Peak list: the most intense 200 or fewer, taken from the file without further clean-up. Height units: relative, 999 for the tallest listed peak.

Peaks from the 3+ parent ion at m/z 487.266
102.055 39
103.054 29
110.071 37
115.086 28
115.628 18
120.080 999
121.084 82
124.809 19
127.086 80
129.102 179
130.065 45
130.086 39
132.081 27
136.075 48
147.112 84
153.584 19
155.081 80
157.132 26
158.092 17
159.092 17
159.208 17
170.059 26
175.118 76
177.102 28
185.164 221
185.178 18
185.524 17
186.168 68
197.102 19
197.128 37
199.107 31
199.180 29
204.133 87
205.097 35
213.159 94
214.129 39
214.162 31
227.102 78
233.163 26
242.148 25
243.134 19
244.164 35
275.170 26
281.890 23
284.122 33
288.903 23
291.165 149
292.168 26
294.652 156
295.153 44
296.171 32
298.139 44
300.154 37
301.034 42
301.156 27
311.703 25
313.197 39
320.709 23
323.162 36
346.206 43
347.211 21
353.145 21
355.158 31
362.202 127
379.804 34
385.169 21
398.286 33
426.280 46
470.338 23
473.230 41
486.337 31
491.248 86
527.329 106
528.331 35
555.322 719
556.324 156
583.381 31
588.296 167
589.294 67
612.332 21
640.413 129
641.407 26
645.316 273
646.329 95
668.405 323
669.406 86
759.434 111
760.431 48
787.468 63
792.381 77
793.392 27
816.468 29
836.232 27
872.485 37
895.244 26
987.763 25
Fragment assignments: y1+ (147.112) | y2+ (204.133) | y3+ (291.165) | y4+ (362.202) | y5+ (491.248) | y6+ (588.296) | y6++ (294.652) | y7+ (645.316) | y7++ (323.162) | y8+ (792.381) | b2+ (214.129) | b3+ (313.197) | b4+ (426.280) | b5+ (555.322) | b6+ (668.405) | b8+ (872.485) | y1-H2O+ (129.102) | y1-NH3+ (130.086) | y5-H2O+ (473.230) | b2-NH3+ (197.102) | b3-NH3+ (296.171) | a4+ (398.286) | a5+ (527.329) | a6+ (640.413) | int(GP-CO) (127.086) | int(GP) (155.081) | int(FG-CO) (177.102) | int(VI-CO) (185.164) | int(PE-CO) (199.107) | int(FG) (205.097) | int(VI) (213.159) | int(PE) (227.102) | int(IE) (243.134) | int(GPE) (284.122) | int(PEA) (298.139) | int(GPEA) (355.158) | int(PEAS) (385.169) | imm(E) (102.055) | imm(F) (120.080) | imm(F) M+1 (121.084) | int(VI-CO) M+1 (186.168) | int(VI) M+1 (214.162) | y3+ M+1 (292.168) | y6++ M+1 (295.153) | a5+ M+1 (528.331) | b5+ M+1 (556.324) | y6+ M+1 (589.294) | b6+ M+1 (669.406) | y8+ M+1 (793.392)
Rank 1: GRVIEIFGPEASGK
Conf.: very strong
Other possibilities: nothing close
Molecular formula: C65H106N18O20
Calculated mass: 1458.7831 Da
Explained intensity: 78%
Cleavages seen: 12 of 13
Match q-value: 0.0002
Measured neutral mass: 1458.776 Da

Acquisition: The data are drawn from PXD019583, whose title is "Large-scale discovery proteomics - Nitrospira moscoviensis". The sample under study is from Nitrospira moscoviensis. Sample details: run type: fraction series; strain: M-1; genome: NZ_CP011801.1; material: cells; medium: NOB mineral salts medium with nitrite; setting: membrane bioreactor, steady state; extract: soluble protein fraction, high pH reversed-phase fractionated; fraction: high pH fraction 5. Enzymatic digestion was performed using trypsin. Instrument = Q Exactive.